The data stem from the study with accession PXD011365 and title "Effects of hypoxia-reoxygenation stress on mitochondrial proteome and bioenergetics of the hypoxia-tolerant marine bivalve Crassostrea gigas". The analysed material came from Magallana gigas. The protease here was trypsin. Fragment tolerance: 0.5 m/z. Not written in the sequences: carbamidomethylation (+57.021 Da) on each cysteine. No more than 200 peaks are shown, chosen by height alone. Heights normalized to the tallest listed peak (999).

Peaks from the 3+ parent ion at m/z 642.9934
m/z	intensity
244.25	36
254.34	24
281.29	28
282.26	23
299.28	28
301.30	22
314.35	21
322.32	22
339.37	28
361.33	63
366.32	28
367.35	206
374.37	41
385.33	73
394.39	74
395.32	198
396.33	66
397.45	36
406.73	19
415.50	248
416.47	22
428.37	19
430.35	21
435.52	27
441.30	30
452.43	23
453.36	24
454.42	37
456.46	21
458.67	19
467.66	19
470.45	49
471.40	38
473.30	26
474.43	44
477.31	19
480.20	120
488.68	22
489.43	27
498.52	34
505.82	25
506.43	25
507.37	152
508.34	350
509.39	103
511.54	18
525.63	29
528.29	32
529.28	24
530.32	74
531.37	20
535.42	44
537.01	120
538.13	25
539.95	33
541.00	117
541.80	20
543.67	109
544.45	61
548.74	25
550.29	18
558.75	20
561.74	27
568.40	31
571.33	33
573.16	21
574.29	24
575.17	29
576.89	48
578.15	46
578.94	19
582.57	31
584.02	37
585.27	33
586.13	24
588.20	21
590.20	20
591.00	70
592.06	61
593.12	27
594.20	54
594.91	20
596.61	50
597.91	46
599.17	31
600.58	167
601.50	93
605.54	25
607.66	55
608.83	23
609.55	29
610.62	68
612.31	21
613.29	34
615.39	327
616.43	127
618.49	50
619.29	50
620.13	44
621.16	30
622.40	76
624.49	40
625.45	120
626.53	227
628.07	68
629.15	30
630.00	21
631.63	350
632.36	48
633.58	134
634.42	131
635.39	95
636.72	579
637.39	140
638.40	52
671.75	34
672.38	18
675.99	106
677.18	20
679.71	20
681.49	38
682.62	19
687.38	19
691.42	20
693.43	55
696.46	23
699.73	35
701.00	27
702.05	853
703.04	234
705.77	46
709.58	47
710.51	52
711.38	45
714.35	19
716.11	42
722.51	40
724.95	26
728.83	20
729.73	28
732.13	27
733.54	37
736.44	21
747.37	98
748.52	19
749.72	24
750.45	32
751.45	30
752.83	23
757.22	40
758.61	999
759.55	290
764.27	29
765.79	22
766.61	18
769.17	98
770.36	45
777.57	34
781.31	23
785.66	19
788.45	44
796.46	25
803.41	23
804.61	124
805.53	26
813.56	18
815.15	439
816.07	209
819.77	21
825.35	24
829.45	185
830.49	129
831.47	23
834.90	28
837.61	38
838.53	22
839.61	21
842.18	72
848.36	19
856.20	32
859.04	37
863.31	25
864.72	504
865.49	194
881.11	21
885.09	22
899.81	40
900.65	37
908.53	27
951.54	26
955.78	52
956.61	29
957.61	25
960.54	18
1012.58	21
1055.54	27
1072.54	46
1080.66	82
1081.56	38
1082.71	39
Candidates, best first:
* QAVILMAQNEPNEDKAR 0.99
Modified residues: none
Formula: C80H135N25O28S
Calculated mass: 1925.9629 Da
Error: -2.4 ppm
Cleavages seen: 8 of 16
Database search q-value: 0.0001
Residues whose order the peaks leave open: Q1-A2, A7-Q8, P11-R17
Peak annotations: 829.45 (y7); 415.50 (y7++); 480.20 (y8++); 1072.54 (y9); 537.01 (y9++); 636.72 (y11++); 702.05 (y12++); 758.61 (y13++); 815.15 (y14++); 543.67 (y14+++); 864.72 (y15++); 507.37 (b5-H2O); 508.34 (b5-NH3); 541.00 (b10-H2O++); 600.58 (y16+++ or y10++); 637.39 (prec-H2O+++); 509.39 (b5-NH3 iso1)